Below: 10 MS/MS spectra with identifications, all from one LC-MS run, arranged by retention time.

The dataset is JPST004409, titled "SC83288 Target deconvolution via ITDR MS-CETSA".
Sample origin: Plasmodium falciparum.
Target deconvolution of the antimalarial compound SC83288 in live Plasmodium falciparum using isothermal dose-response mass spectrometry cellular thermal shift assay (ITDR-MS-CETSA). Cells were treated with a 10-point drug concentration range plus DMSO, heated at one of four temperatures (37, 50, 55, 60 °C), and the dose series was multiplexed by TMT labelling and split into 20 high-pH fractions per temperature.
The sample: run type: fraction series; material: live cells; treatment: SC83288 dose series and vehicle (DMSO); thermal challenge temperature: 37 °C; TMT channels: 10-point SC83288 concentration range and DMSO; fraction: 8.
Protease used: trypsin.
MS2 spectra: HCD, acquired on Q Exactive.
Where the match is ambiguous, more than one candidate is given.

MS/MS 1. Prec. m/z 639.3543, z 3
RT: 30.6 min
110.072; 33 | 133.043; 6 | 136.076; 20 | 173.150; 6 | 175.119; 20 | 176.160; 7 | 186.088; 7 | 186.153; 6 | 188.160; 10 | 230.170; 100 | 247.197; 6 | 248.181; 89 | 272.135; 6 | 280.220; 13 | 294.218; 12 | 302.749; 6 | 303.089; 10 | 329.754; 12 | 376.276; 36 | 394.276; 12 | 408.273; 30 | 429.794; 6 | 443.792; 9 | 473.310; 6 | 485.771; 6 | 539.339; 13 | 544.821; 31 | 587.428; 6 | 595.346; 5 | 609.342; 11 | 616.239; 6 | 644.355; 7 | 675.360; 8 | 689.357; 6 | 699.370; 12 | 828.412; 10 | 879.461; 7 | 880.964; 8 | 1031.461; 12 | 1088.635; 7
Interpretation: (tmt)-K(tmt)VEASDEC(cam)YK(tmt)
Assignment confidence: 0.99
Other contenders: n/a
Assignments:
110.072; 33 "unassigned" | 133.043; 6 "imm. C(cam)" | 136.076; 20 "imm. Y" | 173.150; 6 "unassigned" | 175.119; 20 "unassigned" | 176.160; 7 "unassigned" | 186.088; 7 "unassigned" | 186.153; 6 "unassigned" | 188.160; 10 "unassigned" | 230.170; 100 "cleaved tag" | 247.197; 6 "unassigned" | 248.181; 89 "unassigned" | 272.135; 6 "unassigned" | 280.220; 13 "unassigned" | 294.218; 12 "b1^2" | 302.749; 6 "unassigned" | 303.089; 10 "unassigned" | 329.754; 12 "unassigned" | 376.276; 36 "y1" | 394.276; 12 "unassigned" | 408.273; 30 "b3^2" | 429.794; 6 "unassigned" | 443.792; 9 "b4^2" | 473.310; 6 "unassigned" | 485.771; 6 "unassigned" | 539.339; 13 "y2" | 544.821; 31 "b6^2" | 587.428; 6 "b1" | 595.346; 5 "unassigned" | 609.342; 11 "b7^2" | 616.239; 6 "unassigned" | 644.355; 7 "unassigned" | 675.360; 8 "unassigned" | 689.357; 6 "b8^2" | 699.370; 12 "y3" | 828.412; 10 "y4" | 879.461; 7 "unassigned" | 880.964; 8 "unassigned" | 1031.461; 12 "unassigned" | 1088.635; 7 "b6"

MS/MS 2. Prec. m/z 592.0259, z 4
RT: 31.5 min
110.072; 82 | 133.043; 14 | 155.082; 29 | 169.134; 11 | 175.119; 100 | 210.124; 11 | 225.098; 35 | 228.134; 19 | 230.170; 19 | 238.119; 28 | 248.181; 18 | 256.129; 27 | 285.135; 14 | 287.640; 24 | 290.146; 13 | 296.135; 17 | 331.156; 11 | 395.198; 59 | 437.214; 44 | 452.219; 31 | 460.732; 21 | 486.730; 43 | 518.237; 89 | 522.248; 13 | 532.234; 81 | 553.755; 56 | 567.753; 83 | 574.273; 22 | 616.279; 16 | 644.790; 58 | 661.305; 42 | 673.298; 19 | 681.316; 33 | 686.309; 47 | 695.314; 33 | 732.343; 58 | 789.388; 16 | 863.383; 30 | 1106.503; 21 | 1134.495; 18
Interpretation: (tmt)-RQC(cam)DNC(cam)APGTLMASHFDR
Assignment confidence: 0.99
Other contenders: n/a
Assignments:
110.072; 82 "imm. H" | 133.043; 14 "imm. C(cam)" | 155.082; 29 "internal-PG" | 169.134; 11 "unassigned" | 175.119; 100 "y1" | 210.124; 11 "unassigned" | 225.098; 35 "internal-SH" | 228.134; 19 "unassigned" | 230.170; 19 "cleaved tag" | 238.119; 28 "internal-PGT-H2O" | 248.181; 18 "unassigned" | 256.129; 27 "internal-PGT" | 285.135; 14 "internal-HF" | 287.640; 24 "y4^2" | 290.146; 13 "y2" | 296.135; 17 "internal-ASH" | 331.156; 11 "y5^2" | 395.198; 59 "b4^2" | 437.214; 44 "y3" | 452.219; 31 "b5^2" | 460.732; 21 "unassigned" | 486.730; 43 "unassigned" | 518.237; 89 "unassigned" | 522.248; 13 "unassigned" | 532.234; 81 "b6^2" | 553.755; 56 "unassigned" | 567.753; 83 "b7^2" | 574.273; 22 "y4" | 616.279; 16 "b8^2" | 644.790; 58 "b9^2" | 661.305; 42 "y5" | 673.298; 19 "unassigned" | 681.316; 33 "unassigned" | 686.309; 47 "b10-H2O^2" | 695.314; 33 "b10^2" | 732.343; 58 "y6" | 789.388; 16 "b4" | 863.383; 30 "y7" | 1106.503; 21 "a7" | 1134.495; 18 "b7"

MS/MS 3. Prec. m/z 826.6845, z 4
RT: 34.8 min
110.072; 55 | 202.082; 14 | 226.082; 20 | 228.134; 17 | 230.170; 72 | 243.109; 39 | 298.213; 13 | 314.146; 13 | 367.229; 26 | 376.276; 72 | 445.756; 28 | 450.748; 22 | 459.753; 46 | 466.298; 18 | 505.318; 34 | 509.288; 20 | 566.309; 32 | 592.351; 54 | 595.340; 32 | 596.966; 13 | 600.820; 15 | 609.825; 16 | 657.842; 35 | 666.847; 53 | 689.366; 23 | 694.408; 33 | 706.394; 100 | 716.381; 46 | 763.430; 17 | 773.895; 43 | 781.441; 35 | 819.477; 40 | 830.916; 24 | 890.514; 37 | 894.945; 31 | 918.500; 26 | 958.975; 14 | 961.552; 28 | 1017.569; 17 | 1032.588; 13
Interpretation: (tmt)-HVEVSHVNSNVDNQQLNQAAAINSEK(tmt)
Assignment confidence: 0.99
Other contenders: n/a
Assignments:
110.072; 55 "imm. H" | 202.082; 14 "internal-NS" | 226.082; 20 "unassigned" | 228.134; 17 "internal-LN" | 230.170; 72 "cleaved tag" | 243.109; 39 "internal-NQ" | 298.213; 13 "unassigned" | 314.146; 13 "internal-NQA" | 367.229; 26 "b1" | 376.276; 72 "y1" | 445.756; 28 "y6^2" | 450.748; 22 "b6-H2O^2" | 459.753; 46 "b6^2" | 466.298; 18 "b2" | 505.318; 34 "y2" | 509.288; 20 "b7^2" | 566.309; 32 "b8^2" | 592.351; 54 "y3" | 595.340; 32 "b3" | 596.966; 13 "b14^3" | 600.820; 15 "b9-H2O^2" | 609.825; 16 "b9^2" | 657.842; 35 "b10-H2O^2" | 666.847; 53 "b10^2" | 689.366; 23 "y4-NH3" | 694.408; 33 "b4" | 706.394; 100 "y4" | 716.381; 46 "b11^2" | 763.430; 17 "b5-H2O" | 773.895; 43 "b12^2" | 781.441; 35 "b5" | 819.477; 40 "y5" | 830.916; 24 "b13^2" | 890.514; 37 "y6" | 894.945; 31 "b14^2" | 918.500; 26 "b6" | 958.975; 14 "b15^2" | 961.552; 28 "y7" | 1017.569; 17 "b7" | 1032.588; 13 "y8"

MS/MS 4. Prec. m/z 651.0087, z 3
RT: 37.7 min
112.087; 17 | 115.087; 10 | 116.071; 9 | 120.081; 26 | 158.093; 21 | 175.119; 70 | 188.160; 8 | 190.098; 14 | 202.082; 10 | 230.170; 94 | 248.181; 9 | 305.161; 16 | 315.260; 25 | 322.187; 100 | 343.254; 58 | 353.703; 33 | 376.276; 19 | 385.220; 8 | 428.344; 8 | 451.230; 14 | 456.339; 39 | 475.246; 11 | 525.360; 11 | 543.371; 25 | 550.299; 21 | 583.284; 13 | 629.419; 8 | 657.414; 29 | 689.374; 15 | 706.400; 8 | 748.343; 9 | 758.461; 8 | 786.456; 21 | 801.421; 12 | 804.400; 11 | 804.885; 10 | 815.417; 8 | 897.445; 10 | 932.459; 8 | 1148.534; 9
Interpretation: (tmt)-LISNESEQDRVEFR
Assignment confidence: 0.99
Other contenders: n/a
Assignments:
112.087; 17 "imm. R-NH3" | 115.087; 10 "unassigned" | 116.071; 9 "unassigned" | 120.081; 26 "imm. F" | 158.093; 21 "y1-NH3" | 175.119; 70 "y1" | 188.160; 8 "unassigned" | 190.098; 14 "unassigned" | 202.082; 10 "internal-SN" | 230.170; 94 "cleaved tag" | 248.181; 9 "unassigned" | 305.161; 16 "y2-NH3" | 315.260; 25 "a1" | 322.187; 100 "y2" | 343.254; 58 "b1" | 353.703; 33 "y5^2" | 376.276; 19 "unassigned" | 385.220; 8 "internal-RVE" | 428.344; 8 "a2" | 451.230; 14 "y3" | 456.339; 39 "b2" | 475.246; 11 "y7^2" | 525.360; 11 "b3-H2O" | 543.371; 25 "b3" | 550.299; 21 "y4" | 583.284; 13 "y9^2" | 629.419; 8 "a4" | 657.414; 29 "b4" | 689.374; 15 "y5-NH3" | 706.400; 8 "y5" | 748.343; 9 "y12^2" | 758.461; 8 "a5" | 786.456; 21 "b5" | 801.421; 12 "unassigned" | 804.400; 11 "y6-NH3" | 804.885; 10 "y13^2" | 815.417; 8 "b12^2" | 897.445; 10 "unassigned" | 932.459; 8 "y7-NH3" | 1148.534; 9 "y9-NH3"

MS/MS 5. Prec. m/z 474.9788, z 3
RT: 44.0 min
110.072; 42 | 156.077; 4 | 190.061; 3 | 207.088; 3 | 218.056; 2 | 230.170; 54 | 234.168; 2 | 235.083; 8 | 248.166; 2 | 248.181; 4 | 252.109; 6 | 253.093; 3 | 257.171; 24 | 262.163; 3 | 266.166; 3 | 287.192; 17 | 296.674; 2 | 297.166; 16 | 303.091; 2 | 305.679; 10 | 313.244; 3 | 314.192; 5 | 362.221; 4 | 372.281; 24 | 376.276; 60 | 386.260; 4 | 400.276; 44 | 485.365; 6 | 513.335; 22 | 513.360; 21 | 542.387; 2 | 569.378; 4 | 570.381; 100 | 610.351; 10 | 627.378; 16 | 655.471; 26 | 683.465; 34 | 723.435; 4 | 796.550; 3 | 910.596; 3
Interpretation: (tmt)-GIIGLINHK(tmt)
Assignment confidence: 0.99
Other contenders: n/a
Assignments:
110.072; 42 "imm. H" | 156.077; 4 "unassigned" | 190.061; 3 "unassigned" | 207.088; 3 "unassigned" | 218.056; 2 "unassigned" | 230.170; 54 "cleaved tag" | 234.168; 2 "unassigned" | 235.083; 8 "unassigned" | 248.166; 2 "unassigned" | 248.181; 4 "unassigned" | 252.109; 6 "internal-NH" | 253.093; 3 "unassigned" | 257.171; 24 "y2^2" | 262.163; 3 "unassigned" | 266.166; 3 "unassigned" | 287.192; 17 "b1" | 296.674; 2 "unassigned" | 297.166; 16 "unassigned" | 303.091; 2 "unassigned" | 305.679; 10 "y3-NH3^2" | 313.244; 3 "unassigned" | 314.192; 5 "y3^2" | 362.221; 4 "y4-NH3^2" | 372.281; 24 "a2" | 376.276; 60 "y1" | 386.260; 4 "unassigned" | 400.276; 44 "b2" | 485.365; 6 "a3" | 513.335; 22 "y2" | 513.360; 21 "b3" | 542.387; 2 "a4" | 569.378; 4 "unassigned" | 570.381; 100 "b4" | 610.351; 10 "y3-NH3" | 627.378; 16 "y3" | 655.471; 26 "a5" | 683.465; 34 "b5" | 723.435; 4 "y4-NH3" | 796.550; 3 "b6" | 910.596; 3 "b7"

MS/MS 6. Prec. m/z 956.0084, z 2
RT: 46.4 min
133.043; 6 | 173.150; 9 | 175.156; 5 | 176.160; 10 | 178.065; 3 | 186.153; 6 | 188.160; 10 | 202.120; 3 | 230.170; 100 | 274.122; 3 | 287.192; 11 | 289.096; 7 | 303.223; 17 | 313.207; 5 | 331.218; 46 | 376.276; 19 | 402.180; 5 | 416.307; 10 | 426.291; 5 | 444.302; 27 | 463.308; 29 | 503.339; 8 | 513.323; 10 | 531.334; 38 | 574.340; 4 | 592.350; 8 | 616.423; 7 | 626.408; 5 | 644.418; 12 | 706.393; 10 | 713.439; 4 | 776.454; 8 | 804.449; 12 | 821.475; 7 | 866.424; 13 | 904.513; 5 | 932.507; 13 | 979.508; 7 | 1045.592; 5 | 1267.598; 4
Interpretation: (tmt)-TLSLC(cam)QLC(cam)NESK(tmt)
Assignment confidence: 0.99
Other contenders: n/a
Assignments:
133.043; 6 "imm. C(cam)" | 173.150; 9 "unassigned" | 175.156; 5 "unassigned" | 176.160; 10 "unassigned" | 178.065; 3 "unassigned" | 186.153; 6 "unassigned" | 188.160; 10 "unassigned" | 202.120; 3 "unassigned" | 230.170; 100 "cleaved tag" | 274.122; 3 "internal-LC(cam)" | 287.192; 11 "unassigned" | 289.096; 7 "internal-C(cam)Q" | 303.223; 17 "a1" | 313.207; 5 "unassigned" | 331.218; 46 "b1" | 376.276; 19 "y1" | 402.180; 5 "internal-LC(cam)Q" | 416.307; 10 "a2" | 426.291; 5 "b2-H2O" | 444.302; 27 "b2" | 463.308; 29 "y2" | 503.339; 8 "a3" | 513.323; 10 "b3-H2O" | 531.334; 38 "b3" | 574.340; 4 "y3-H2O" | 592.350; 8 "y3" | 616.423; 7 "a4" | 626.408; 5 "b4-H2O" | 644.418; 12 "b4" | 706.393; 10 "y4" | 713.439; 4 "unassigned" | 776.454; 8 "a5" | 804.449; 12 "b5" | 821.475; 7 "unassigned" | 866.424; 13 "y5" | 904.513; 5 "a6" | 932.507; 13 "b6" | 979.508; 7 "y6" | 1045.592; 5 "b7" | 1267.598; 4 "y8"

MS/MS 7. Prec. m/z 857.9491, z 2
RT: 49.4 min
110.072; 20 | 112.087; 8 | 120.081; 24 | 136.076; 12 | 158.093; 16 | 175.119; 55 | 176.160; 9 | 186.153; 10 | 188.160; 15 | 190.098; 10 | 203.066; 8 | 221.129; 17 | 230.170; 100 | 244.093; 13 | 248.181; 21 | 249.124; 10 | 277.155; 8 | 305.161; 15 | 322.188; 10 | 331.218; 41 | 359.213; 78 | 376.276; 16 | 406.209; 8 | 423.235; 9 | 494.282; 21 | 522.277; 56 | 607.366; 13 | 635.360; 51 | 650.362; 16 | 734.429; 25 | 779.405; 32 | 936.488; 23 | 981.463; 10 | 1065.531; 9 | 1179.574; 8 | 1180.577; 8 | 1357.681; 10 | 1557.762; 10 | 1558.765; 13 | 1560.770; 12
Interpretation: (tmt)-EYLVSDENITFR
Assignment confidence: 0.99
Other contenders: n/a
Assignments:
110.072; 20 "unassigned" | 112.087; 8 "imm. R-NH3" | 120.081; 24 "imm. F" | 136.076; 12 "imm. Y" | 158.093; 16 "y1-NH3" | 175.119; 55 "y1" | 176.160; 9 "unassigned" | 186.153; 10 "unassigned" | 188.160; 15 "unassigned" | 190.098; 10 "unassigned" | 203.066; 8 "internal-SD" | 221.129; 17 "internal-TF-CO" | 230.170; 100 "cleaved tag" | 244.093; 13 "internal-EN" | 248.181; 21 "unassigned" | 249.124; 10 "internal-TF" | 277.155; 8 "internal-YL" | 305.161; 15 "y2-NH3" | 322.188; 10 "y2" | 331.218; 41 "a1" | 359.213; 78 "b1" | 376.276; 16 "unassigned" | 406.209; 8 "y3-NH3" | 423.235; 9 "y3" | 494.282; 21 "a2" | 522.277; 56 "b2" | 607.366; 13 "a3" | 635.360; 51 "b3" | 650.362; 16 "y5" | 734.429; 25 "b4" | 779.405; 32 "y6" | 936.488; 23 "b6" | 981.463; 10 "y8" | 1065.531; 9 "b7" | 1179.574; 8 "b8" | 1180.577; 8 "b8 isotope" | 1357.681; 10 "unassigned" | 1557.762; 10 "unassigned" | 1558.765; 13 "unassigned" | 1560.770; 12 "unassigned"

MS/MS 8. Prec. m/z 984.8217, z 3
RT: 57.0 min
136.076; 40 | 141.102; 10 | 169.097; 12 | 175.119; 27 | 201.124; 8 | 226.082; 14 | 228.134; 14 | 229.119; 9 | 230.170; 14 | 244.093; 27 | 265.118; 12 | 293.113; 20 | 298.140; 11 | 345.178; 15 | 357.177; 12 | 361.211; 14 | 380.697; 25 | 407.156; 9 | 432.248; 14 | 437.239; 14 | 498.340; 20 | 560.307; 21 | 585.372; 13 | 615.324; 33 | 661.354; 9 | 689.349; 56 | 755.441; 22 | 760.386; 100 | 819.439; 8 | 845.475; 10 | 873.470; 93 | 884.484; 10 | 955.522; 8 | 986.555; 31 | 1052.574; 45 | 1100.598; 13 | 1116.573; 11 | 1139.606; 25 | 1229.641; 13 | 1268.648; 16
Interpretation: (tmt)-MAQEALLNEYEVESPAESM(ox)SPILR
Assignment confidence: 0.99
Other contenders: n/a
Assignments:
136.076; 40 "imm. Y" | 141.102; 10 "internal-PA-CO" | 169.097; 12 "internal-PA" | 175.119; 27 "y1" | 201.124; 8 "internal-EV-CO" | 226.082; 14 "internal-NE-H2O" | 228.134; 14 "internal-LN" | 229.119; 9 "internal-EV" | 230.170; 14 "cleaved tag" | 244.093; 27 "internal-NE" | 265.118; 12 "internal-EY-CO" | 293.113; 20 "internal-EY" | 298.140; 11 "internal-PAE" | 345.178; 15 "unassigned" | 357.177; 12 "internal-LNE" | 361.211; 14 "b1" | 380.697; 25 "unassigned" | 407.156; 9 "internal-NEY" | 432.248; 14 "b2" | 437.239; 14 "unassigned" | 498.340; 20 "y4" | 560.307; 21 "b3" | 585.372; 13 "y5" | 615.324; 33 "unassigned" | 661.354; 9 "a4" | 689.349; 56 "b4" | 755.441; 22 "y7-CH4SO" | 760.386; 100 "b5" | 819.439; 8 "y7" | 845.475; 10 "a6" | 873.470; 93 "b6" | 884.484; 10 "y8-CH4SO" | 955.522; 8 "y9-CH4SO" | 986.555; 31 "b7" | 1052.574; 45 "y10-CH4SO" | 1100.598; 13 "b8" | 1116.573; 11 "y10" | 1139.606; 25 "y11-CH4SO" | 1229.641; 13 "b9" | 1268.648; 16 "y12-CH4SO"

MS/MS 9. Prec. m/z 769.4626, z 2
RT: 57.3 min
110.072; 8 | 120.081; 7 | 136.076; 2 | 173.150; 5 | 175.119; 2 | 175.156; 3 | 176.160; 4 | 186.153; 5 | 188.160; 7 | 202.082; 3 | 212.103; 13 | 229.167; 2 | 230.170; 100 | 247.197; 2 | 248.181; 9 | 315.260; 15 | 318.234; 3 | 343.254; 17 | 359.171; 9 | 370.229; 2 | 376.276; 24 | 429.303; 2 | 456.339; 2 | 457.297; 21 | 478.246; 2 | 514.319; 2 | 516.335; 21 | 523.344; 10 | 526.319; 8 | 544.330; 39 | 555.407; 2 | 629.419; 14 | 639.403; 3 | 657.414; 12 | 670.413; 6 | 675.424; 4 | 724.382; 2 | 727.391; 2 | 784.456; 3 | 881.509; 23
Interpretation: (tmt)-INSIPNFFK(tmt)
Assignment confidence: 0.99
Other contenders: n/a
Assignments:
110.072; 8 "unassigned" | 120.081; 7 "imm. F" | 136.076; 2 "unassigned" | 173.150; 5 "unassigned" | 175.119; 2 "unassigned" | 175.156; 3 "unassigned" | 176.160; 4 "unassigned" | 186.153; 5 "unassigned" | 188.160; 7 "unassigned" | 202.082; 3 "internal-NS" | 212.103; 13 "internal-PN" | 229.167; 2 "unassigned" | 230.170; 100 "cleaved tag" | 247.197; 2 "unassigned" | 248.181; 9 "unassigned" | 315.260; 15 "a1" | 318.234; 3 "unassigned" | 343.254; 17 "b1" | 359.171; 9 "internal-PNF" | 370.229; 2 "unassigned" | 376.276; 24 "y1" | 429.303; 2 "a2" | 456.339; 2 "unassigned" | 457.297; 21 "b2" | 478.246; 2 "unassigned" | 514.319; 2 "unassigned" | 516.335; 21 "a3" | 523.344; 10 "y2" | 526.319; 8 "b3-H2O" | 544.330; 39 "b3" | 555.407; 2 "unassigned" | 629.419; 14 "a4" | 639.403; 3 "b4-H2O" | 657.414; 12 "b4" | 670.413; 6 "y3" | 675.424; 4 "unassigned" | 724.382; 2 "unassigned" | 727.391; 2 "unassigned" | 784.456; 3 "y4" | 881.509; 23 "y5"

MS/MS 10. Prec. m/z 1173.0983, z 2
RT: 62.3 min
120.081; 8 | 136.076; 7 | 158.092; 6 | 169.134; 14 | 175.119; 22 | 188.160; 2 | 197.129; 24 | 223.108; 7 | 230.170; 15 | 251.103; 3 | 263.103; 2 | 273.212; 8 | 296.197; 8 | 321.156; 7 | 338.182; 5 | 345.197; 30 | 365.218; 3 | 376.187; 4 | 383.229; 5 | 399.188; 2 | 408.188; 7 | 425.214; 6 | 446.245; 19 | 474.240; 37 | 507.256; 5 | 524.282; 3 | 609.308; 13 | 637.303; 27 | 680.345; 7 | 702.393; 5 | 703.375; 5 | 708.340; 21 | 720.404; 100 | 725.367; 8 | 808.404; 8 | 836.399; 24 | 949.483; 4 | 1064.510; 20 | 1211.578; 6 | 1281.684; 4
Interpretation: (tmt)-DEYAQIDFIVSDPVVSYR
Assignment confidence: 0.99
Other contenders: n/a
Assignments:
120.081; 8 "imm. F" | 136.076; 7 "imm. Y" | 158.092; 6 "y1-NH3" | 169.134; 14 "internal-PV-CO" | 175.119; 22 "y1" | 188.160; 2 "unassigned" | 197.129; 24 "internal-PV" | 223.108; 7 "internal-SY-CO" | 230.170; 15 "cleaved tag" | 251.103; 3 "internal-SY" | 263.103; 2 "internal-DF" | 273.212; 8 "unassigned" | 296.197; 8 "internal-PVV" | 321.156; 7 "y2-NH3" | 338.182; 5 "y2" | 345.197; 30 "b1" | 365.218; 3 "unassigned" | 376.187; 4 "internal-IDF" | 383.229; 5 "internal-PVVS" | 399.188; 2 "internal-VSDP" | 408.188; 7 "y3-NH3" | 425.214; 6 "y3" | 446.245; 19 "a2" | 474.240; 37 "b2" | 507.256; 5 "y4-NH3" | 524.282; 3 "y4" | 609.308; 13 "a3" | 637.303; 27 "b3" | 680.345; 7 "a4" | 702.393; 5 "y6-H2O" | 703.375; 5 "y6-NH3" | 708.340; 21 "b4" | 720.404; 100 "y6" | 725.367; 8 "unassigned" | 808.404; 8 "a5" | 836.399; 24 "b5" | 949.483; 4 "b6" | 1064.510; 20 "b7" | 1211.578; 6 "b8" | 1281.684; 4 "y11"